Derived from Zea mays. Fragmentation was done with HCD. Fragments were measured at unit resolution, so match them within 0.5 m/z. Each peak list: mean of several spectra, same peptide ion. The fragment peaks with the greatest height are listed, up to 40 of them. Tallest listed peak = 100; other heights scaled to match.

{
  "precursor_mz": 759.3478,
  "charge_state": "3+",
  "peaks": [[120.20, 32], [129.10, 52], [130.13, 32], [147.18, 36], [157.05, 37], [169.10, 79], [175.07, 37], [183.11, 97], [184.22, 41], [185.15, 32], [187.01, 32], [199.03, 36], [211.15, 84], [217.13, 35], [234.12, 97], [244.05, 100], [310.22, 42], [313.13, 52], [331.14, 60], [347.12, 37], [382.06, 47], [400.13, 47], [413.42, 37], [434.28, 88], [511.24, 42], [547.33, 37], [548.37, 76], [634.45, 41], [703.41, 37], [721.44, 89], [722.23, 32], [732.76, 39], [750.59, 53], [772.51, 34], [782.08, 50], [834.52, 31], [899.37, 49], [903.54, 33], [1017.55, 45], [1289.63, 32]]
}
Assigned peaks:
* 129.10 = y1-H2O
* 147.18 = y1
* 234.12 = y2
* 347.12 = y3
* 434.28 = y4
* 547.33 = y5
* 634.45 = y6
* 721.44 = y7
* 750.59 = y15-H3PO4++ or y14++
* 834.52 = y8
* 903.54 = y9-H3PO4
* 1017.55 = y10-H3PO4 or y21-H3PO4++
Likeliest peptide: SGGSSESSPLSGQNS[+79.9663]LSSLSISK
ID confidence: uncertain, 45%
Other candidates: SGGSSESS[+79.9663]PLSGQNSLSSLSISK (outside chance, 25%); S[+79.9663]GGSSESSPLSGQNSLSSLSISK (outside chance, 10%); SGGSSES[+79.9663]SPLSGQNSLSSLSISK (outside chance, 5%)
The site of the modification is ambiguous.